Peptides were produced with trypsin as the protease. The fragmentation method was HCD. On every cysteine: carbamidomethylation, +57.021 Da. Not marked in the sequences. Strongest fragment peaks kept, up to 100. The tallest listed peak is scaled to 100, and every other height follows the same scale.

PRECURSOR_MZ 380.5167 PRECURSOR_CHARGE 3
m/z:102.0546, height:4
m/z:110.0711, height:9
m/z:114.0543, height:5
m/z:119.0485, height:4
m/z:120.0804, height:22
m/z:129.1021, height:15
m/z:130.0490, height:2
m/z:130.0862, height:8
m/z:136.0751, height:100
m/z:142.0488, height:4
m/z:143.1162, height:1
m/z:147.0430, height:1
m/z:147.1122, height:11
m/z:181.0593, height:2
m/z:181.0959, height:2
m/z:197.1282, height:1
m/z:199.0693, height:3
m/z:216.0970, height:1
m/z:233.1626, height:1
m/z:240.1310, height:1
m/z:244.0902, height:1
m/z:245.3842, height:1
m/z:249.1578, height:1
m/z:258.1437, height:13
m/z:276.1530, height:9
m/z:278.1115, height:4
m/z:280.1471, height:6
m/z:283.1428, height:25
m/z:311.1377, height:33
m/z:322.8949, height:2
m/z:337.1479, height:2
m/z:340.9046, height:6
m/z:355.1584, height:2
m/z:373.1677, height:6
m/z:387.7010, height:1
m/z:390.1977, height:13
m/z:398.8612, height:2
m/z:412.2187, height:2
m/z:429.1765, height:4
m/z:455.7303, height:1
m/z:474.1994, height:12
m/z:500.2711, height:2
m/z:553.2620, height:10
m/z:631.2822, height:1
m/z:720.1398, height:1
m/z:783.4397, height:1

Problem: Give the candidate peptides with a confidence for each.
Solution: FYYIYNEK (secure, 99%)

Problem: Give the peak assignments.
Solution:
| m/z | ion |
|---|---|
| 102.0546 | imm(E) |
| 120.0804 | imm(F) |
| 129.1021 | y1-H2O |
| 130.0862 | y1-NH3 |
| 136.0751 | imm(Y) |
| 147.1122 | y1 |
| 216.0970 | internal-NE-CO |
| 244.0902 | internal-NE |
| 258.1437 | y2-H2O |
| 276.1530 | y2 |
| 278.1115 | internal-YN |
| 283.1428 | a2 |
| 311.1377 | b2 |
| 373.1677 | y3-NH3 |
| 390.1977 | y3 |
| 474.1994 | b3 |
| 553.2620 | y4 |

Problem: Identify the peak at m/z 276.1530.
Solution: The peak at m/z 276.1530 is assigned to y2, which represents the last 2 residues (EK), charge 1+.